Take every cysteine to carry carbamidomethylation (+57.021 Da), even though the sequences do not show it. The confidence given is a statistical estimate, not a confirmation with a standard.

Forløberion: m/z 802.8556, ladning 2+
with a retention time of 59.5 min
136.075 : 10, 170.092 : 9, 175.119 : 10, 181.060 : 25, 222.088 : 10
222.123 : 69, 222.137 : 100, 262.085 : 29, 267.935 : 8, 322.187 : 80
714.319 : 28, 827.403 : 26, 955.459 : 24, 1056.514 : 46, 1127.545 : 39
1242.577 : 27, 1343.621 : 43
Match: NM[Oxidation]TDATQLNYDFR
P(correct): 0.99
Alternatives: nothing close
Modified residues: oxidation on M2; Molecular formula: C67H101N19O25S; Mass error: +1.9 ppm; Bonds covered: 9 of 12; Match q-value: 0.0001; Precursor neutral mass: 1603.697 Da; Order not fixed by the main ion series: N1-M2, N9-D11
Labelled peaks:
175.119  y1
322.187  y2
714.319  y5
827.403  y6
955.459  y7
1056.514  y8
1127.545  y9
1242.577  y10
1343.621  y11
262.085  b2
136.075  immonium Y

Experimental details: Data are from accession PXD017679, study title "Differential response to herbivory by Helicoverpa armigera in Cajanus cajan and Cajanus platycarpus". In terms of species, the sample is from Cajanus cajan. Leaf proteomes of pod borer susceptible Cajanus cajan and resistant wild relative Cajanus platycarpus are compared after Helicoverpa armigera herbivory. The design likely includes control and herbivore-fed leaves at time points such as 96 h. The peptides come from proteins digested with trypsin. Data were collected on Q Exactive HF.